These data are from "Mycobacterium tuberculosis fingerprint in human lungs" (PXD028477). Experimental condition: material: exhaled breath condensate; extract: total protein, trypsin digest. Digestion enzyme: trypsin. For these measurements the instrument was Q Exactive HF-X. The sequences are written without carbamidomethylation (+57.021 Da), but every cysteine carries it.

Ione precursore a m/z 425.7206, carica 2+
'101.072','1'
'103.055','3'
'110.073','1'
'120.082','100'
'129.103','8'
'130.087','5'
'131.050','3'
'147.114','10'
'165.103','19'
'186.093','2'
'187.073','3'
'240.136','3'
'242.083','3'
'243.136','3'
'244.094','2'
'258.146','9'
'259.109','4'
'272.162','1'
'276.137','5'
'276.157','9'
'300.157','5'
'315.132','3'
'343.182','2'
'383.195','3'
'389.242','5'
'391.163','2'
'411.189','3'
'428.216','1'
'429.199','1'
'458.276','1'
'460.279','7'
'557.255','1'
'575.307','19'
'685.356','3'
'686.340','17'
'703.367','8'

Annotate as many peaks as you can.
- y1, 147.11
- y2, 276.16
- y3, 389.24
- y4, 460.28
- y5, 575.31
- y6, 703.37
- b2, 276.14
- b3, 391.16
- y1-H2O, 129.10
- y1-NH3, 130.09
- y2-H2O, 258.15
- y6-H2O, 685.36
- y6-NH3, 686.34
- y6-H2O 2+, 343.18
- b2-NH3, 259.11
- internal DA, 187.07
- internal LE, 243.14
- internal QD, 244.09
- internal DAL, 300.16
- internal QDA, 315.13
- internal QDAL, 428.22
- internal DALE, 429.20
- imm(Q), 101.07
- imm(F), 120.08

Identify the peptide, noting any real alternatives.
{"FQDALEK": "99%"}

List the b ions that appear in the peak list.
b2 and b3.

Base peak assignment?
m/z 120.082 represents imm(F), namely the immonium ion of phenylalanine.

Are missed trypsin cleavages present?
No, none.